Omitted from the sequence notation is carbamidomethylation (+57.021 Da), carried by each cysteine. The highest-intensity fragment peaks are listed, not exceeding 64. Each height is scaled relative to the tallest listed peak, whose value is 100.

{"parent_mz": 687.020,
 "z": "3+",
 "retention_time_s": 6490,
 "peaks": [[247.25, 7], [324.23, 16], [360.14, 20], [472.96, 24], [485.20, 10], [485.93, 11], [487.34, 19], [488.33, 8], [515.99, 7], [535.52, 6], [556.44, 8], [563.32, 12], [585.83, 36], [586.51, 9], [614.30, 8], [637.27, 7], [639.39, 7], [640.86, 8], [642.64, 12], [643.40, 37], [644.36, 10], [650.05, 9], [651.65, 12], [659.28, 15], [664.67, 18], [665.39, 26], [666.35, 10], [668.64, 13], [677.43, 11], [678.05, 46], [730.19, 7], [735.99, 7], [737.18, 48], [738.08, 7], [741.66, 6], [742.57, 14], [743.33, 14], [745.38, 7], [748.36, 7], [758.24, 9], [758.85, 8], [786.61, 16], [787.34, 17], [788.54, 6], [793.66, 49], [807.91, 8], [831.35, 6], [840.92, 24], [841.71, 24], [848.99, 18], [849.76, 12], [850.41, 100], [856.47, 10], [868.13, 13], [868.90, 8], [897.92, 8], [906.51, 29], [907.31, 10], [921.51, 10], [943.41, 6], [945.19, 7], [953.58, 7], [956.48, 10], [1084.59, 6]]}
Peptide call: DMIILPEMVGSMVGVYNGK[Label:13C(6)]
How sure: 0.99
Modified residues: a heavy SILAC label on K19; Chemical formula: C84[13C]6H149N21O27S3; Backbone bonds with an ion: 8 of 18; Taxon: Mus musculus; Order not fixed by the main ion series: D1-M2, L5-M8, V9-M12, G14-V15, N17-K19
Interpreted peaks:
y(16)++	850.41
y(15)++	793.66
y(14)++ or b(14)++	737.18
y(6)	643.40
b(6)-H2O	665.39
b(3)	360.14
y(4)	487.34
b(15)++	787.34
y(3)	324.23
b(12)++	659.28
y(7)	742.57
y(8)-NH3	856.47
b(6)-H2O isotope	666.35
y(6) isotope	644.36
y(5) or b(5)	586.51
y(4) isotope	488.33
b(2)	247.25
b(18)-H2O++	945.19
b(8)	943.41

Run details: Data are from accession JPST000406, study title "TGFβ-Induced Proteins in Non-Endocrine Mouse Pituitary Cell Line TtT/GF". This one is from Mus musculus. TtT/GF cells SILAC-labelled (light Arg/Lys vs 13C6 Arg/Lys); vehicle (light) mixed with TGFβ or SB431542 (heavy) samples; proteins fractionated into about 24 fractions; LC-MS/MS on LTQ Orbitrap. Sample details: strain: TtT/GF; material: cultured cells; silac mix: vehicle (light) and SB431542 TGFβ receptor I inhibitor (heavy); fraction: fraction 2. Proteins were subjected to digestion with trypsin. Instrument: LTQ Orbitrap. MS2 resolution: low (0.5 m/z tolerance).